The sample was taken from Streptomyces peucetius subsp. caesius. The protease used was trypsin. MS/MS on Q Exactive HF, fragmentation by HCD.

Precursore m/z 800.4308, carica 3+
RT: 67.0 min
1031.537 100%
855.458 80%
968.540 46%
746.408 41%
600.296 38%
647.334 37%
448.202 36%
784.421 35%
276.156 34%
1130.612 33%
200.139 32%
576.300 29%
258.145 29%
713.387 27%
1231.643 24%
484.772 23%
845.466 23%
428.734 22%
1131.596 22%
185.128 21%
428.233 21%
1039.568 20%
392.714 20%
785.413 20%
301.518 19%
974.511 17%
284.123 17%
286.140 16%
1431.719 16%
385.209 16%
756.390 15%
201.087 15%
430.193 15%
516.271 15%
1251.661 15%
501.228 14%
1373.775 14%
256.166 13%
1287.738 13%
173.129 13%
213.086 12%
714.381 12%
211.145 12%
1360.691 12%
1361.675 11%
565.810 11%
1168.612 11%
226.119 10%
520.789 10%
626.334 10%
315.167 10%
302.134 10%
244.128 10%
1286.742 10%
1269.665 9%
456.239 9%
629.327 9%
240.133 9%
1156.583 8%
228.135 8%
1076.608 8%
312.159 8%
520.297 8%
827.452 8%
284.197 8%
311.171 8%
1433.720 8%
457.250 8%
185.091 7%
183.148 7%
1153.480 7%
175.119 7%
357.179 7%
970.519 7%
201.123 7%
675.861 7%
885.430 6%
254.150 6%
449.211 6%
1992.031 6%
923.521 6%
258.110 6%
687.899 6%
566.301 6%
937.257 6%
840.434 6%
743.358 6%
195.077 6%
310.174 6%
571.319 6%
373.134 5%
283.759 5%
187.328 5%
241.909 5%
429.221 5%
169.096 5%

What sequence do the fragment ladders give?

The precursor m/z of 800.4308 at charge 3+ translates to a neutral mass of 2398.271 Da.

Here is the y series, read from the C-terminus and starting from water plus a proton (19.018):
y2 276.156: +257.138 = a gap that could be E + K, or R + T
y4 448.202: +172.046 = a gap that could be D + G
y5 576.300: +128.098 = K
y6 647.334: +71.034 = A
y7 746.408: +99.074 = V
y8 845.466: +99.058 = V
y9 974.511: +129.045 = E
y10 1031.537: +57.026 = G
y11 1130.612: +99.075 = V
y12 1231.643: +101.031 = T
y13 1360.691: +129.048 = E
y14 1431.719: +71.028 = A
Beyond the last y ion, up to the whole peptide (MH+): 967.56 = a gap that this step does not resolve

From the N-terminus, the b series, with one proton (1.007) as its origin:
b2 244.128: +243.121 = a gap that could be D + K, or G + W, or R + S
b3 315.167: +71.039 = A
b4 430.193: +115.026 = D
b5 501.228: +71.035 = A
b6 600.296: +99.068 = V
b7 713.387: +113.091 = L/I
b8 784.421: +71.034 = A
b9 855.458: +71.037 = A
b10 968.540: +113.082 = L/I
b11 1039.568: +71.028 = A
b12 1168.612: +129.044 = E
b13 1269.665: +101.053 = T

The steps fix [gap 243.121]ADAVLAALAETVGEVVAK[gap 172.046][gap 257.138], where a mass stands for residues that they leave open. Each L may be isoleucine.

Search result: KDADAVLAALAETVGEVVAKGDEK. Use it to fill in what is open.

KD weighs 243.122, for the gap of 243.121.
GD weighs 172.048, for the gap of 172.046.
EK weighs 257.138, for the gap of 257.138.
Calculated mass 2398.259 Da; observed 2398.271 Da.

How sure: 0.99
Interpreted peaks: 276.16: y2 +EK | 448.20: y4 +GD | 576.30: y5 +K | 647.33: y6 +A | 746.41: y7 +V | 845.47: y8 +V | 974.51: y9 +E | 1031.54: y10 +G | 516.27: y10²⁺ | 1130.61: y11 +V | 565.81: y11²⁺ | 1231.64: y12 +T | 1360.69: y13 +E | 1431.72: y14 +A | 244.13: b2 +KD | 315.17: b3 +A | 430.19: b4 +D | 501.23: b5 +A | 600.30: b6 +V | 713.39: b7 +L | 784.42: b8 +A | 392.71: b8²⁺ | 855.46: b9 +A | 428.23: b9²⁺ | 968.54: b10 +L | 484.77: b10²⁺ | 1039.57: b11 +A | 520.30: b11²⁺ | 1168.61: b12 +E | 1269.67: b13 +T | 827.45: b17²⁺ | 258.15: y2-H2O | 629.33: y6-H2O | 226.12: b2-H2O | 1251.66: b13-H2O | 626.33: b13-H2O²⁺ | 675.86: b14-H2O²⁺ | 1992.03: b21-NH3 | 173.13: internal TV-CO | 185.13: internal LA | 200.14: internal AK | 201.09: internal AE | 201.12: internal TV | 256.17: internal LAA | 258.11: internal ADA | 284.12: internal AET-H2O | 284.20: internal AVL | 286.14: internal DAV | 302.13: internal AET | 357.18: internal ADAV | 373.13: internal DADA | 385.21: internal ALAE | 428.73: b9²⁺+i